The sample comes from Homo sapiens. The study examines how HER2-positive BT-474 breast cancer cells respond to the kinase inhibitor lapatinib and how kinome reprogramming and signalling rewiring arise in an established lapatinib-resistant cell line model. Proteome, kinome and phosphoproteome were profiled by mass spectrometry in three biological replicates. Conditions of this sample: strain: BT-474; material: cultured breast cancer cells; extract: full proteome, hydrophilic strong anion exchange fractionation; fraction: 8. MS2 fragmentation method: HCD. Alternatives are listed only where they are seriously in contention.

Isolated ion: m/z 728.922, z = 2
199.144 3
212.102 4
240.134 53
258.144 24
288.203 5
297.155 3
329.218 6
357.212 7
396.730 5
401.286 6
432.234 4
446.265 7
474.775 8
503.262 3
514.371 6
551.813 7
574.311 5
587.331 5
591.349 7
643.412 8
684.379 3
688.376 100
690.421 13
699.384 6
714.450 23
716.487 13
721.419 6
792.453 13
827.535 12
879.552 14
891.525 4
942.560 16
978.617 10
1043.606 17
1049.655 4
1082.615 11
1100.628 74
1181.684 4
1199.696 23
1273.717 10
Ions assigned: 1100.628 = y10, 240.134 = b3-18, 258.144 = b3, 714.450 = y6, 1199.696 = y11, 1043.606 = y9, 942.560 = y8, 827.535 = y7, 1082.615 = y10-18, 643.412 = y5, 357.212 = b4, 591.349 = y11-18^2, 514.371 = y4, 329.218 = a4, 401.286 = y3, 288.203 = y2, 1181.684 = y11-18, 199.144 = internal-VV
First choice: GTVVGTDIAELLLR [very strong, 99%]
PTMs: none | Calculated monoisotopic mass: 1455.8297 Da | Intensity explained: 55% | From protein: Protein transport protein Sec16A (SEC16A, O15027) | Taxon: Homo sapiens | Measured neutral mass: 1455.829 Da | Order not fixed by the main ion series: G1-V3, L13-R14